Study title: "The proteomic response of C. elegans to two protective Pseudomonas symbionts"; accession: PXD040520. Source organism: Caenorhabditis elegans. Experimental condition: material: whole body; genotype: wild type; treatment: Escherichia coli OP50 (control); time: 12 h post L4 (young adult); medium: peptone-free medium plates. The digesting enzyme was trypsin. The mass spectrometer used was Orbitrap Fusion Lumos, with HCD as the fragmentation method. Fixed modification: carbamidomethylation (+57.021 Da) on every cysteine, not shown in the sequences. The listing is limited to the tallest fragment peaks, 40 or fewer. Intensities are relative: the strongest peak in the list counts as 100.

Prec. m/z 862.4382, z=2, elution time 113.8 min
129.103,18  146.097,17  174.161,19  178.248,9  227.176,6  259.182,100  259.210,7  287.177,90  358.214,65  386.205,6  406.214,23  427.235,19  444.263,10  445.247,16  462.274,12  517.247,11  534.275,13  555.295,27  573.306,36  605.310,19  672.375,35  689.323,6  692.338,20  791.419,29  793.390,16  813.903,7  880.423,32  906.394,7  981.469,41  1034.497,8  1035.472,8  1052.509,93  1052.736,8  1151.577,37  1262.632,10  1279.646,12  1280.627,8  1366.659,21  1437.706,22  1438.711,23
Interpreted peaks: 406.214 y3 +CVK | 534.275 y4 +Q | 605.310 y5 +A | 692.338 y6 +S | 793.390 y7 +T | 880.423 y8 +S | 981.469 y9 +T | 1052.509 y10 +A | 1151.577 y11 +V | 1279.646 y12 +Q | 1366.659 y13 +S | 1437.706 y14 +A | 287.177 b2 +[Delta:H(2)C(2)]-LF | 358.214 b3 +A | 445.247 b4 +S | 573.306 b5 +Q | 672.375 b6 +V | 129.103 y1-H2O | 517.247 y4-NH3 | 1034.497 y10-H2O | 427.235 b4-H2O | 555.295 b5-H2O | 259.182 a2 | 386.205 internal ASQV | 1438.711 y14 13C
Top hit: [Delta:H(2)C(2)]-LFASQVATSTSAQCVK
Estimated confidence: probable
PTMs: an acetaldehyde adduct on the N-terminus
Matched intensity: 83%
Backbone bonds with an ion: 12 of 15
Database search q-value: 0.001
Source protein: Short/branched chain specific acyl-CoA dehydrogenase, mitochondrial (acdh-1, H2KZG6)
Order taken from the database: L1-F2, C14-K16